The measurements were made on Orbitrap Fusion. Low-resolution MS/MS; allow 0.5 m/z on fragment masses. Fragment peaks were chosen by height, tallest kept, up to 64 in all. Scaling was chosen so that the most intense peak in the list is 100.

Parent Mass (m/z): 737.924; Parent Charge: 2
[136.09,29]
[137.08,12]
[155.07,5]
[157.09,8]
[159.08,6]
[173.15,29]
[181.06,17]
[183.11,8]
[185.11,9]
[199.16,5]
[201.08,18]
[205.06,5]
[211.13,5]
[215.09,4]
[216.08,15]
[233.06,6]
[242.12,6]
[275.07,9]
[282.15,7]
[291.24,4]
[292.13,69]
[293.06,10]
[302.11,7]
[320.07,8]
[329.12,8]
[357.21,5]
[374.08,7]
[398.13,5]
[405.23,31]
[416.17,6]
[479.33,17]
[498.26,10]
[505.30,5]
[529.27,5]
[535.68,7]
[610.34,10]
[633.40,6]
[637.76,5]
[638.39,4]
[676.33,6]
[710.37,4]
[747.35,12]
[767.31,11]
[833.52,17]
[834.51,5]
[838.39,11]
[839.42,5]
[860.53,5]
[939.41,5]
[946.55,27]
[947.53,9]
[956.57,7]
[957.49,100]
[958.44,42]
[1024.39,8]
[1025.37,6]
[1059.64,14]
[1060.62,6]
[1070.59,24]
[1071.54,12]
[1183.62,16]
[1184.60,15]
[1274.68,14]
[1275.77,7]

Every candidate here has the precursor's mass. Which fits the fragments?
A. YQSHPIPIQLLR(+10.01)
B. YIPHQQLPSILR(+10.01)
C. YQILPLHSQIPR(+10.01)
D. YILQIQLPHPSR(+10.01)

C - YQILPLHSQIPR(+10.01). Counting the matched b and y ions gives 3 for A, 4 for B, 13 for C and 3 for D.

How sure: secure
Matched peaks: 957.49: y8, 292.13: b2, 958.44: y8 iso1, 405.23: b3, 1070.59: y9, 479.33: y8++, 1183.62: y10, 1184.60: y10 iso1, 747.35: y6, 1071.54: y9 iso1, 610.34: y5, 185.11: y1, 275.07: b2-NH3, 374.08: y6++, 282.15: y2, 505.30: y4-H2O, 860.53: y7, 939.41: y8-H2O, 710.37: b6-H2O